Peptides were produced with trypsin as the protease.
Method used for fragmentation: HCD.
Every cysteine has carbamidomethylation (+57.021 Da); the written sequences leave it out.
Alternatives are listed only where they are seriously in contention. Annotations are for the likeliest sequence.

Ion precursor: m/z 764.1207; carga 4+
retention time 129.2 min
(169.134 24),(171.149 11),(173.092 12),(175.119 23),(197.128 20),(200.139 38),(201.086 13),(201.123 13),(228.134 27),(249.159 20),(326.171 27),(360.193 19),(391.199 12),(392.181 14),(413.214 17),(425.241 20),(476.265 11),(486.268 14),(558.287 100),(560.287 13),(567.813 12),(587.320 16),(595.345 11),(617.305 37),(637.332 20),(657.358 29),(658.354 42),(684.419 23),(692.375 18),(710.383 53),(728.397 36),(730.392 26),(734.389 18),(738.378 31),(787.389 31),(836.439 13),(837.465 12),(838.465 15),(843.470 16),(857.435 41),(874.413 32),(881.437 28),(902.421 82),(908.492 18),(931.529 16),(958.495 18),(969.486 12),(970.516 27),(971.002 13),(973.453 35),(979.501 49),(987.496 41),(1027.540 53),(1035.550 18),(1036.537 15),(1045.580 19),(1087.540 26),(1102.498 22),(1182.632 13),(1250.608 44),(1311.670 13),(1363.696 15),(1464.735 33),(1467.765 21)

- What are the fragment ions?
  y3 at 413.214, y4 at 560.287, y5 at 617.305, y6 at 730.392, y7 at 843.470, y8 at 958.495, y9 at 1087.540, y10 at 1250.608, y11 at 1363.696, y12 at 1464.735, b4 at 486.268, b5 at 587.320, b6 at 658.354, b7 at 787.389, b8 at 902.421, b9 at 973.453, b10 at 1102.498

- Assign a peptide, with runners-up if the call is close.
  SRLETAEDAEETSAVTLYEDLIGFHEK, high